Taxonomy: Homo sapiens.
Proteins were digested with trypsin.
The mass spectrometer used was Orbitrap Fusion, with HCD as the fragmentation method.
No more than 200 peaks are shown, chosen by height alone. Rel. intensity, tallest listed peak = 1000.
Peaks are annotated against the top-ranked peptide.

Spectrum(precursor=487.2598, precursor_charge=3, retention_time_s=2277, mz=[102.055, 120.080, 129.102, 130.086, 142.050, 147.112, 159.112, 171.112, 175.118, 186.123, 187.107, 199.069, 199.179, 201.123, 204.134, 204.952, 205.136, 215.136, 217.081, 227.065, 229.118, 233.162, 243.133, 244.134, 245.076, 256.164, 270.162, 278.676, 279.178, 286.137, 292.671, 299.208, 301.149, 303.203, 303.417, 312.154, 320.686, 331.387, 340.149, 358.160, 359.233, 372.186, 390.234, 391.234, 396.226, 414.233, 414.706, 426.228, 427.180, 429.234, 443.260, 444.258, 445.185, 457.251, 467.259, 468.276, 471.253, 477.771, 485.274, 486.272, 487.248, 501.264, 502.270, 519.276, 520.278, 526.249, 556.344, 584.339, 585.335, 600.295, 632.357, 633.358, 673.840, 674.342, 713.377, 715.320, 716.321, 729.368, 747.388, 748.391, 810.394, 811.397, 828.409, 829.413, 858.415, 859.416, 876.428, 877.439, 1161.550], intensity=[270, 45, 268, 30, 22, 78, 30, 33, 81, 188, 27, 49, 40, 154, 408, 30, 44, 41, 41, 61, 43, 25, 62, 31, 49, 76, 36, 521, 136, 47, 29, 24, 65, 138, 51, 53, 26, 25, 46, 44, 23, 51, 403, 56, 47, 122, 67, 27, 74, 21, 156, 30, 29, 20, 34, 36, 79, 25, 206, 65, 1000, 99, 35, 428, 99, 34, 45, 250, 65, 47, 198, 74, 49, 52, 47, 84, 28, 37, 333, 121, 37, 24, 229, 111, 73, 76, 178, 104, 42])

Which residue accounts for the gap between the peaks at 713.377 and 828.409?
Between the peaks lies a gap of 115.032, matching aspartate (D), for which the residue mass is 115.027.

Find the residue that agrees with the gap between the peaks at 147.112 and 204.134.
Gap 57.022: glycine (G), residue mass 57.021.

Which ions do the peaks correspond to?
147.112	y1
204.134	y2
303.203	y3
390.234	y4
519.276	y5
632.357	y6
747.388	y7
876.428	y8
1161.550	y11
673.840	y13++
171.112	b2
299.208	b3
414.233	b4
485.274	b5
584.339	b6
292.671	b6++
713.377	b7
828.409	b8
414.706	b8++
471.253	b9++
129.102	y1-H2O
130.086	y1-NH3
186.123	y2-H2O
187.107	y2-NH3
501.264	y5-H2O
729.368	y7-H2O
858.415	y8-H2O
859.416	y8-NH3
396.226	b4-H2O
467.259	b5-H2O
810.394	b8-H2O
556.344	a6
199.069	int(ES-H2O)
201.123	int(VE-CO)
215.136	int(LE-CO)
217.081	int(ES)
227.065	int(ED-H2O)
229.118	int(VE)
243.133	int(LE)
245.076	int(ED)
286.137	int(DAV)
301.149	int(GKD)
340.149	int(EDL-H2O)
358.160	int(EDL)
372.186	int(GKDA)
429.234	int(LESV)
102.055	E immonium
205.136	y2 isotope
391.234	y4 isotope
502.270	y5-H2O isotope
520.278	y5 isotope
633.358	y6 isotope
674.342	y13++ isotope
748.391	y7 isotope
811.397	b8-H2O isotope
829.413	b8 isotope
877.439	y8 isotope

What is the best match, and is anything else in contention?
LGKDAVEDLESVGK, 99%

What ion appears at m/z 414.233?
The peak at m/z 414.233 comes from b4, that is, the first 4 residues (LGKD), charge 1+.

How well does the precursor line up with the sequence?
Taking 487.2595 as the calculated m/z, the error equals +0.7 ppm.

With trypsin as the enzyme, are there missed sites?
n = 1; after K3.

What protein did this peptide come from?
Dermcidin (DCD, P81605), residues 83 to 96.